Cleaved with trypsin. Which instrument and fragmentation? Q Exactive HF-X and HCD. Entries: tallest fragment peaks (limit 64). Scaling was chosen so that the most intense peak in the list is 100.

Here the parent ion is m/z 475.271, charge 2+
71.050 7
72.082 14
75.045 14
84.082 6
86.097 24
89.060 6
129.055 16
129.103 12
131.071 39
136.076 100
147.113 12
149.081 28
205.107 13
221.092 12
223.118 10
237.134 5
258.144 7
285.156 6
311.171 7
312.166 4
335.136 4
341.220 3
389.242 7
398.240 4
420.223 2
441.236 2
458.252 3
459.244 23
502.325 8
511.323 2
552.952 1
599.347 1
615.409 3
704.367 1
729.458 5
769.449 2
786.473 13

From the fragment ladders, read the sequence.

The precursor, m/z 475.271 with charge state 2+, has neutral mass 948.527 Da.

y series, C-terminal residue first, counted from water plus a proton (19.018):
y1 147.113: +128.095 = K
y3 389.242: +242.129 = a gap that fits E + L/I, or K + N (order open)
y4 502.325: +113.083 = L/I
y5 615.409: +113.084 = L/I
y6 729.458: +114.049 = N
y7 786.473: +57.015 = G
Remaining mass between the last y ion and MH+: 163.06 = Y

b ions: N-terminus first, starting mass one proton (1.007):
b2 221.092: +220.085 = a gap that fits G + Y (order open)
b3 335.136: +114.044 = N

These singly charged ions give only part of the sequence: YGNLL{242.129}K. L is written for L/I.

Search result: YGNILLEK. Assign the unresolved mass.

242.129 Da is LE, whose residues add up to 242.127.
Whole peptide: calculated 948.528 Da, measured 948.527.

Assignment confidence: 99%
Annotation:
ion	m/z
Imm-K-NH3	84.082
Imm-L/I	86.097
y1-H2O	129.103
Imm-Y	136.076
y1	147.113
b2	221.092
y2-H2O	258.144
internal-GNI	285.156
b3	335.136
internal-NIL	341.220
y3	389.242
internal-GNIL	398.240
y4	502.325
y5	615.409
y6	729.458
y7-NH3	769.449
y7	786.473